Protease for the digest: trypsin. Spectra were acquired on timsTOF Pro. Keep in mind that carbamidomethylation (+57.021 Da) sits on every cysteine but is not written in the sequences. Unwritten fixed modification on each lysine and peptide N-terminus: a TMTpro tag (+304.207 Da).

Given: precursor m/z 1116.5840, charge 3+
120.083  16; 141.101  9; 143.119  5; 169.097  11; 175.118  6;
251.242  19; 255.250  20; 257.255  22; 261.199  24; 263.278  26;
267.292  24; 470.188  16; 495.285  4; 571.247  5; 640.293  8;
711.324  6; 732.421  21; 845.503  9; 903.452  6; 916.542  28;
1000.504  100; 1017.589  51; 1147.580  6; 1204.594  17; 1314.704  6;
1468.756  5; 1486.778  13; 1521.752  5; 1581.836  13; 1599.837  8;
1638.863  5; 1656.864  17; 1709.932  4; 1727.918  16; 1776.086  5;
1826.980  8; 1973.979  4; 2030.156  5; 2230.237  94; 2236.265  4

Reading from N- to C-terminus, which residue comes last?
Arginine, symbol R.

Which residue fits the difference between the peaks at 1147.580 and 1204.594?
They sit 57.014 apart, and that matches glycine (G) (residue mass 57.021).

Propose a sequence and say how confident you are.
QEGILATPAEGDIGAVFGLGFPPCLGGPFR, 0.99

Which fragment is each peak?
y(1) at 175.118, y(8) at 903.452, y(9) at 1000.504, y(10) at 1147.580, y(11) at 1204.594, y(14) at 1521.752, b(4) at 732.421, b(5) at 845.503, b(6) at 916.542, b(7) at 1017.589, b(10) at 1314.704, b(12) at 1486.778, b(13) at 1599.837, b(14) at 1656.864, b(15) at 1727.918, b(16) at 1826.980, b(12)-18 at 1468.756, b(13)-18 at 1581.836, b(14)-18 at 1638.863, internal PA-28 at 141.101, internal PA at 169.097, internal PAEGD at 470.188, F immonium at 120.083

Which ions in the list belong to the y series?
y1, y8, y9, y10, y11 and y14.

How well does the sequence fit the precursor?
The theoretical m/z is 1116.5854, which gives an error of -1.3 ppm.